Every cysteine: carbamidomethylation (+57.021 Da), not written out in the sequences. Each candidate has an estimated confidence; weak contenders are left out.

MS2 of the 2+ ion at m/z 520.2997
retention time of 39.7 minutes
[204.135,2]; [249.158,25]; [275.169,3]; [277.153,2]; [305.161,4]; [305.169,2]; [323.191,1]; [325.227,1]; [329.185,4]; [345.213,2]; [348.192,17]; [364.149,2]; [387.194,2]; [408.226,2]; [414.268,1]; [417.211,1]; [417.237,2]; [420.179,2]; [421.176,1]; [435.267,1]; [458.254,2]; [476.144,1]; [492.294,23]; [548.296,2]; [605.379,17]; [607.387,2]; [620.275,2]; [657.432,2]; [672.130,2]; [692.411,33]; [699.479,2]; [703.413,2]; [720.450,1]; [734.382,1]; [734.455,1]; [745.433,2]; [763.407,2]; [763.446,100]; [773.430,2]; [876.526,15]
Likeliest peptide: YIASIGLFR (confidence 99%)
PTMs: none | Elemental formula: C50H78N12O12 | Precursor mass error: -1.3 ppm | Source protein: Endonuclease III (nth, A0A0H3CCN1) | Location: 104-112 | Taxon: Caulobacter vibrioides | Neutral mass: 1038.585 Da
Peaks accounted for: [(435.267, "y3"), (492.294, "y4"), (605.379, "y5"), (692.411, "y6"), (763.446, "y7"), (876.526, "y8"), (277.153, "b2"), (348.192, "b3"), (305.161, "y2-NH3"), (745.433, "y7-H2O"), (417.211, "b4-H2O"), (249.158, "a2")]

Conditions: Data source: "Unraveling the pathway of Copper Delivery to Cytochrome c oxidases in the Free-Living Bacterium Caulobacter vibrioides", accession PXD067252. Species of origin: Caulobacter vibrioides NA1000. Recorded for this sample: strain: NA1000; material: whole cells. Proteolytic enzyme: trypsin. Data acquired on timsTOF Pro.